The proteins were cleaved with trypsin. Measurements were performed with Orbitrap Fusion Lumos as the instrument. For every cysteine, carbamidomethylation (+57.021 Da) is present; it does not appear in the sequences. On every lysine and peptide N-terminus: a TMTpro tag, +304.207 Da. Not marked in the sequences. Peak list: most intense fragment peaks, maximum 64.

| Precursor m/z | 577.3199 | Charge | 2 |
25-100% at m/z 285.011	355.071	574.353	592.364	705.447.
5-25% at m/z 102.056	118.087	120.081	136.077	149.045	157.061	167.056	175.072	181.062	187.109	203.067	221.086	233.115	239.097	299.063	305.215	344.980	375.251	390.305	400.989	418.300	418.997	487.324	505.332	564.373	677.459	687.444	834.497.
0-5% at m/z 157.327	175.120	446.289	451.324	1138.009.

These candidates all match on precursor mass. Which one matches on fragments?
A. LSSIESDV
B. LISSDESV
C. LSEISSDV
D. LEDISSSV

Chosen: A (LSSIESDV).

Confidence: 99%
Fragment ions:
m/z 118.087: y1
m/z 233.115: y2
m/z 418.300: b1
m/z 505.332: b2
m/z 592.364: b3
m/z 705.447: b4
m/z 834.497: b5
m/z 487.324: b2-H2O
m/z 574.353: b3-H2O
m/z 687.444: b4-H2O
m/z 390.305: a1
m/z 564.373: a3
m/z 677.459: a4
m/z 157.061: internal SS-H2O
m/z 175.072: internal SS
m/z 203.067: internal SD
m/z 102.056: imm. E
m/z 305.215: intact tag